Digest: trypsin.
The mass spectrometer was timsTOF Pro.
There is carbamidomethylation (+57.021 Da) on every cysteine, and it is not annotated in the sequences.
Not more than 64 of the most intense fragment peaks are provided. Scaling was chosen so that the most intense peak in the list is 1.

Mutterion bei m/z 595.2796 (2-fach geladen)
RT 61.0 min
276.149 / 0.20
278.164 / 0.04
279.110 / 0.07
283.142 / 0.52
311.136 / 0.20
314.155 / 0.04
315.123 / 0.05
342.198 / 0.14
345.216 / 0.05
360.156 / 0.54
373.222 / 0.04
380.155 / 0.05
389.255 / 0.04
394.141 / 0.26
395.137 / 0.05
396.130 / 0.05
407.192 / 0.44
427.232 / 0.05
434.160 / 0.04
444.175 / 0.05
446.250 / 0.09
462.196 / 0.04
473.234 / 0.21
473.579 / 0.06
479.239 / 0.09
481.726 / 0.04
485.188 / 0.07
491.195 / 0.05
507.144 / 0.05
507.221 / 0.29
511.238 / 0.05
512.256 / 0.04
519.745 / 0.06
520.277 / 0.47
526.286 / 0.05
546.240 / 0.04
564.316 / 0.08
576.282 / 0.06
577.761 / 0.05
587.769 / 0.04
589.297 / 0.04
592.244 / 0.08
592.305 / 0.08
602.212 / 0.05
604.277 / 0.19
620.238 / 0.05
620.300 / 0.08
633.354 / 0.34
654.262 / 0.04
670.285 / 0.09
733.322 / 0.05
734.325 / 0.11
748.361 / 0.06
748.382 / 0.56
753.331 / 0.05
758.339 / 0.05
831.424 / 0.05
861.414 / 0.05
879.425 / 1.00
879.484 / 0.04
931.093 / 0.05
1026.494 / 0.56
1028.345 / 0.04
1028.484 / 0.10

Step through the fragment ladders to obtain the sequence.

In neutral form, the 2+ precursor at m/z 595.2796 has a mass of 1188.545 Da.

Reading from the C-terminal end, the y series starts at water plus a proton (19.018):
y2 276.149: +257.131 = a gap, perhaps A + W, or E + K, or R + T
y3 407.192: +131.043 = M
y4 520.277: +113.085 = L/I
y5 633.354: +113.077 = L/I
y6 748.382: +115.028 = D
y7 879.425: +131.043 = M
y8 1026.494: +147.069 = F
Subtracting the last y ion from MH+: 163.06 = Y

b series read N-terminus first; origin at a proton (1.007):
b2 311.136: +310.129 = a gap, perhaps F + Y
b(n) 670.285: +359.149 = a gap, left open

Reading, N- to C-terminus: YFMDLLM[gap 257.131] (unresolved stretches are given as masses). Mass does not tell L from I, so L stands for either.

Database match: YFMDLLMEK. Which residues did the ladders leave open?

257.131: EK, 257.138 by calculation
The peptide's calculated mass is 1188.556 Da.

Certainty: almost certain, 99%
Annotation:
- 276.15: y2
- 283.14: a2
- 311.14: b2
- 342.20: DLL internal
- 360.16: MDL internal
- 394.14: FMD internal
- 407.19: y3
- 507.22: FMDL internal
- 520.28: y4
- 633.35: y5
- 670.29: b5
- 748.38: y6
- 861.41: y7-H2O
- 879.43: y7
- 1026.49: y8